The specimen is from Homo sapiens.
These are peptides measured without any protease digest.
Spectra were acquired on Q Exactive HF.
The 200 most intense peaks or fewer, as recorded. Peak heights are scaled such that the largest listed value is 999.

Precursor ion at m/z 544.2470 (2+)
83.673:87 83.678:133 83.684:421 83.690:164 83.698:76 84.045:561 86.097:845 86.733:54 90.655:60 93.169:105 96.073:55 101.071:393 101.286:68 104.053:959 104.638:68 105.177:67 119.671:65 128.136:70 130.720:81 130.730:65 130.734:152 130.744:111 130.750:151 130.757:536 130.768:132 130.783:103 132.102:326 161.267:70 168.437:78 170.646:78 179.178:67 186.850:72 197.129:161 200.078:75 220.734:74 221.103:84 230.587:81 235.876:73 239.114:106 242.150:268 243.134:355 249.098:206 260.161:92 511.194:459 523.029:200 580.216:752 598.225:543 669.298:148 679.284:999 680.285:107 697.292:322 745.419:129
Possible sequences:
1. [Gln->pyro-Glu]-QHFDSVMQL, 0.99
Elemental formula: C48H70N12O15S
Precursor error: -0.9 ppm
Matched intensity: 64%
Backbone bonds with an ion: 6 of 8
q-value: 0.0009
Precursor neutral mass: 1086.479 Da
Assigned peaks:
* 84.045 = a1
* 86.097 = imm(L/I)
* 101.071 = imm(Q)
* 104.053 = imm(M)
* 132.102 = y1
* 221.103 = a2
* 242.150 = y2-18
* 243.134 = y2-17
* 249.098 = b2
* 260.161 = y2
* 511.194 = b4
* 580.216 = b5-18
* 598.225 = b5
* 669.298 = a6
* 679.284 = b6-18
* 680.285 = b6-18 isotope
* 697.292 = b6